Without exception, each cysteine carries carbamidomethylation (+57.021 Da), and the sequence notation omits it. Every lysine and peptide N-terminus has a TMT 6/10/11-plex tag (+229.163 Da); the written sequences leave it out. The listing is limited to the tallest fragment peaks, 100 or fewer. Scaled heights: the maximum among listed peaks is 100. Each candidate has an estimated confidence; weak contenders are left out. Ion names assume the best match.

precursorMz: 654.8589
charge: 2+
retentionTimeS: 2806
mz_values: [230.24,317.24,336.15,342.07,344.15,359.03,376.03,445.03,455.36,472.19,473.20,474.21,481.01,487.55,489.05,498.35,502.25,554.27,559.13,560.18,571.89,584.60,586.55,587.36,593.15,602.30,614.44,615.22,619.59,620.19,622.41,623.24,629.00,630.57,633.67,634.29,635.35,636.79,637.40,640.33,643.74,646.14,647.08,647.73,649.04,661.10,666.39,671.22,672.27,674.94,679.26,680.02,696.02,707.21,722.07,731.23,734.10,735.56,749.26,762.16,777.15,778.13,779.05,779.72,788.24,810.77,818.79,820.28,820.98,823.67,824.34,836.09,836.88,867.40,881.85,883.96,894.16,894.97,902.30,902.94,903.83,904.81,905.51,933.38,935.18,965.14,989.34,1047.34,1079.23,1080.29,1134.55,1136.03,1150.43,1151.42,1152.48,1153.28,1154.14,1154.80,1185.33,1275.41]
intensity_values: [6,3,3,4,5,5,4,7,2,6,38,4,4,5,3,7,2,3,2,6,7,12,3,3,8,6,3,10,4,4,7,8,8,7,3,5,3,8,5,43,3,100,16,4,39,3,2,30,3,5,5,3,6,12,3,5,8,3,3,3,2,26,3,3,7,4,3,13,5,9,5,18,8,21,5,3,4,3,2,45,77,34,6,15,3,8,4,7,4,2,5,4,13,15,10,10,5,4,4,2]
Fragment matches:
parent-H2O^2: 646.14
b2: 473.20
b6: 933.38
b5: 820.28
b4: 707.21
b3: 560.18
y5: 602.30
b1: 344.15
a4: 679.26
b8: 1134.55
y3-NH3: 359.03
b2 M+1: 474.21
y3: 376.03
y6: 749.26
Match: NESFLLNSR (99%)
Modifications: only the fixed ones
Precursor error: -0.3 ppm
Bond coverage: 7 of 8
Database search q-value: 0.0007
Measured neutral mass: 1307.703 Da

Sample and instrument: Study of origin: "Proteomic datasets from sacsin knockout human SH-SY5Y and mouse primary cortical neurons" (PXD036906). The sample was obtained from Mus musculus. Proteins were subjected to digestion with trypsin. Fragmentation by CID. Low-resolution MS/MS; allow 0.5 m/z on fragment masses.